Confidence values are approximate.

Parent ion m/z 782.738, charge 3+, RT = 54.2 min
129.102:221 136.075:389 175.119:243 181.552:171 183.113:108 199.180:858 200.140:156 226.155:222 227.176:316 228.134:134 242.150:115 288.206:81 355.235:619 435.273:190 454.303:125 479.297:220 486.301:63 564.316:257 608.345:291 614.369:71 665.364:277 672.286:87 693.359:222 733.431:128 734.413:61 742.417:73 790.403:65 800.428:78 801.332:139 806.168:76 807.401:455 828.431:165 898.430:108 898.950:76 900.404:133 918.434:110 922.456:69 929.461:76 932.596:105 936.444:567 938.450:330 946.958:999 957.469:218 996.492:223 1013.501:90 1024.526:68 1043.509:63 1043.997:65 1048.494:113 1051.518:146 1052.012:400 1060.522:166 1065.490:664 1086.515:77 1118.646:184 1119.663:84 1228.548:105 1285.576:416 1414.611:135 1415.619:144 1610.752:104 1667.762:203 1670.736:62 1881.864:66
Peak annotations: 136.08 [immonium Y], 175.12 [y1], 199.18 [a2], 200.14 [int QV-CO], 226.16 [int PK], 227.18 [b2], 228.13 [int QV], 242.15 [int IQ], 288.21 [y2], 355.24 [b3], 435.27 [y3], 454.30 [b4], 479.30 [int PKGPV], 564.32 [y4], 608.35 [int PKGPVE], 693.36 [y5], 807.40 [y6], 898.43 [y15++], 918.43 [y7-H2O], 932.60 [b9], 936.44 [y7], 938.45 [y16-NH3++], 946.96 [y16++], 996.49 [y17++], 1051.52 [y18-H2O++], 1052.01 [y18-NH3++], 1060.52 [y18++], 1065.49 [y8], 1228.55 [y9], 1285.58 [y10], 1414.61 [y11], 1415.62 [y11 13C], 1610.75 [y13], 1667.76 [y14]
Interpretation: LIQVPKGPVEGYEENEEFLR
Conf.: near certain
Mods: none; Elemental formula: C106H164N26O34; Calculated monoisotopic mass: 2345.1903 Da; Intensity explained: 75%; Bonds covered: 17 of 19; Protein: Multifunctional methyltransferase subunit TRM112-like protein (TRMT112, Q9UI30); Protein positions: 63-82; Neutral mass: 2345.192 Da

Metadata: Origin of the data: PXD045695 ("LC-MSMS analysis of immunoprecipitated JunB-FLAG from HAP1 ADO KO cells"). Sample origin: Homo sapiens. Recorded for this sample: strain: HAP1; material: cells; genotype: ADO knockout, transfected with JUNB-FLAG plasmid; health: chronic myelogenous leukemia derived cell line; treatment: non-targeting control siRNA; dose: 25 nM siRNA; medium: IMDM; extract: JUNB-FLAG immunoprecipitation (Flag-Trap), Arg-C digest. Tandem mass spectra were obtained on Orbitrap Eclipse by means of HCD fragmentation.